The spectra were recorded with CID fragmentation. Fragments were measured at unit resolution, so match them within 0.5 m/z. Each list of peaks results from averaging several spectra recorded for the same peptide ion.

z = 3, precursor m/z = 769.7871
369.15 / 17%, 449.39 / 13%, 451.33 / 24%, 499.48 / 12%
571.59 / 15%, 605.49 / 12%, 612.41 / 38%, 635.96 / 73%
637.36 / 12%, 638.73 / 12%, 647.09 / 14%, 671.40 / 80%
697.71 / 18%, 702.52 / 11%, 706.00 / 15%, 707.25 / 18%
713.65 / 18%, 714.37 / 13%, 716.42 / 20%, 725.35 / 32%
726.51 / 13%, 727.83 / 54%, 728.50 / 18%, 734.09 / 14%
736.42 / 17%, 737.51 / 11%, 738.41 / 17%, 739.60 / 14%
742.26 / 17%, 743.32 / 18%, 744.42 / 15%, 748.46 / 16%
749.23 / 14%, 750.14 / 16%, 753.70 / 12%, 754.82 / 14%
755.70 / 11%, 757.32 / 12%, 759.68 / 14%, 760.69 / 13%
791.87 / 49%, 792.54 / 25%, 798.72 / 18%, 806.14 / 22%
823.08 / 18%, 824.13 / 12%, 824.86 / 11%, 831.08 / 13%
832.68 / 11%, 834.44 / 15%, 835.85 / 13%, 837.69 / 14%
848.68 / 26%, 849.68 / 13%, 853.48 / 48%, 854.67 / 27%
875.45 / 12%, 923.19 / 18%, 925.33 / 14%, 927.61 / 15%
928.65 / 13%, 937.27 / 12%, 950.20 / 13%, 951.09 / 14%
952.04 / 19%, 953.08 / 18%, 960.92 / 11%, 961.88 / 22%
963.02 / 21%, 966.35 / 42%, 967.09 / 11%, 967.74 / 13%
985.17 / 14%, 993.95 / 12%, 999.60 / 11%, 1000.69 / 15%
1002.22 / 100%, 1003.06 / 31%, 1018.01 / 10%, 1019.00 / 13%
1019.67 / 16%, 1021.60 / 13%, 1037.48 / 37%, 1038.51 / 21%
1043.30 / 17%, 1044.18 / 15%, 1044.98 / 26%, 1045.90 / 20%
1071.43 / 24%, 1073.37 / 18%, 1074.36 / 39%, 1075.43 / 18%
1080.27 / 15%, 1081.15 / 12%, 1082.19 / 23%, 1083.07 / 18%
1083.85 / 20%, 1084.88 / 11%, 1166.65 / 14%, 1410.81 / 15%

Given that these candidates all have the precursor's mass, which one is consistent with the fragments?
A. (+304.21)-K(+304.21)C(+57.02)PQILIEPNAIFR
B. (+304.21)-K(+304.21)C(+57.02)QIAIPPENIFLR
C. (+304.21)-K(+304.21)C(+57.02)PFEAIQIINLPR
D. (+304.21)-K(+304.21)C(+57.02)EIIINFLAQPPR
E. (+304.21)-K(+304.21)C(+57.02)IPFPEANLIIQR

Best fit: C

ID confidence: almost certain, 99%
Annotation: 449.39 -> b2++; 612.41 -> y5; 635.96 -> b5++; 671.40 -> b6++; 706.00 -> y12++; 725.35 -> y6; 726.51 -> y6 iso1; 727.83 -> b7++; 791.87 -> b8++; 848.68 -> b9++; 853.48 -> y7; 854.67 -> y7 iso1; 961.88 -> b11++; 966.35 -> y8 or a3; 1037.48 -> y9; 1038.51 -> y9 iso1; 1166.65 -> y10; 1410.81 -> y12